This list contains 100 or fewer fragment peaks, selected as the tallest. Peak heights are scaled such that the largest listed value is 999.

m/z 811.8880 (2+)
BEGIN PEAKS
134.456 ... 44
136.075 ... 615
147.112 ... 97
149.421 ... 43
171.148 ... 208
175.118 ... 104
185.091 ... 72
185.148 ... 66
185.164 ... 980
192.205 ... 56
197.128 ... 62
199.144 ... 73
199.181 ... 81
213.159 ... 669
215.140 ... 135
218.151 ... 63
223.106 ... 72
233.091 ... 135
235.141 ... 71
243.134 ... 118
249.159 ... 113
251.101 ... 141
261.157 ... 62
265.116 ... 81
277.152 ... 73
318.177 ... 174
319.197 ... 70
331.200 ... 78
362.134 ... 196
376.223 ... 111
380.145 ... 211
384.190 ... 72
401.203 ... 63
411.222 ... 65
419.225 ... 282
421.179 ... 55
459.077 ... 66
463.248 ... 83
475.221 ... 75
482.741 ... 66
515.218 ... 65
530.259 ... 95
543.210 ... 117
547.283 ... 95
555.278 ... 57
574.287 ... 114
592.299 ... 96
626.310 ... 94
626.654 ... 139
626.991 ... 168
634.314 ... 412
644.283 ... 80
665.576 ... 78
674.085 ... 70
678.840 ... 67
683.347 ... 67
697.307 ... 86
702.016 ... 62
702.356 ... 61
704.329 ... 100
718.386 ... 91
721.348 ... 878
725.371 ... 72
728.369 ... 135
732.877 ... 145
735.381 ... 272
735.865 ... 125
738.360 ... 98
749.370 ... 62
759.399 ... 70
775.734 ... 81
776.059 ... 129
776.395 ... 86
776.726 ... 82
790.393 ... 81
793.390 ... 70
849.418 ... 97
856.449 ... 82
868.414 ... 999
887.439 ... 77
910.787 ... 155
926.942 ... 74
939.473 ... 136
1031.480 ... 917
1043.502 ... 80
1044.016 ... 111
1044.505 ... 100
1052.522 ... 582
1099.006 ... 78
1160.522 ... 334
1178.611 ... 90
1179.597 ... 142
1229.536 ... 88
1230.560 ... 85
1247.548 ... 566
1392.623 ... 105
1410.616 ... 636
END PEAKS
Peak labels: y8 = 868.414, a2 = 185.164, y9 = 1031.480, y7 = 721.348, b2 = 213.159, y12 = 1410.616, imm Y = 136.075, y11 = 1247.548, y6 = 634.314, y10 = 1160.522, y4 = 419.225, internal-YSE = 380.145, internal-YSE-H2O = 362.134, y3 = 318.177, internal-YS = 251.101, internal-YS-H2O = 233.091, internal-YSEY = 543.210, b5-H2O = 574.287, b3 = 376.223, y1 = 147.112, b5 = 592.299, y5-NH3 = 530.259, y5 = 547.283, y11-H2O = 1229.536, internal-YS-CO = 223.106, y2 = 261.157
Putative IDs:
#1 LVYSEYFSSQTGNK	very strong, 99%
Formula: C73H107N17O25
Mass error: -0.6 ppm
Matched intensity: 57%
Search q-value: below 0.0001
Observed mass: 1621.761 Da

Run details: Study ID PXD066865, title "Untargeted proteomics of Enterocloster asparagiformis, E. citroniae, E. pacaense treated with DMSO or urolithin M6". Sample details: material: cell lysate; treatment: vehicle (DMSO); time: 4 h. Proteins were digested with trypsin. Acquisition was done on Orbitrap Fusion.